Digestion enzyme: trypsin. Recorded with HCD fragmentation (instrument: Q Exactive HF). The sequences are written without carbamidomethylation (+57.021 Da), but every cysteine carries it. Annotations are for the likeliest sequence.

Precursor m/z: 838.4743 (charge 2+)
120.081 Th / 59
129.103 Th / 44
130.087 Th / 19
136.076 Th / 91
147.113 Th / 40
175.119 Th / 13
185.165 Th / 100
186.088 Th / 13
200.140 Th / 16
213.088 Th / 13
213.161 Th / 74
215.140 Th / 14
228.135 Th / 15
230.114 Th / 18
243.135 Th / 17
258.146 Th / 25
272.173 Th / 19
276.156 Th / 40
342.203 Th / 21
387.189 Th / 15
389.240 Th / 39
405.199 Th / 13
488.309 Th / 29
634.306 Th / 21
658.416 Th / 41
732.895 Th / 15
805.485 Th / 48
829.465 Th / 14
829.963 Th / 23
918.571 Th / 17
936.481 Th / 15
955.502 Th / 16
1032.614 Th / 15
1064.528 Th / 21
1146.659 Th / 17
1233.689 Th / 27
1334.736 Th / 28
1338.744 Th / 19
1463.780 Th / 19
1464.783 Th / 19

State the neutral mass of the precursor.
Computed: 1674.934 Da. Method: (m/z − 1.00728) × 2.

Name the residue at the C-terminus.
That is lysine (K).

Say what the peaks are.
imm(F) 120.081 | y1-H2O 129.103 | y1-NH3 130.087 | y1 147.113 | a2 185.165 | internal NL-CO 200.140 | b2 213.161 | internal LE-CO 215.140 | internal NL 228.135 | internal LE 243.135 | y2-H2O 258.146 | y2 276.156 | b3 342.203 | y3 389.240 | y4 488.309 | y6 658.416 | y7 805.485 | prec-H2O++ 829.465 | prec-NH3++ 829.963 | y8 918.571 | y9 1032.614 | y10 1146.659 | y11 1233.689 | y12 1334.736 | y13 1463.780 | y13 13C 1464.783

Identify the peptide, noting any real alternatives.
VLETSNNLFGLVIEK
How sure: confident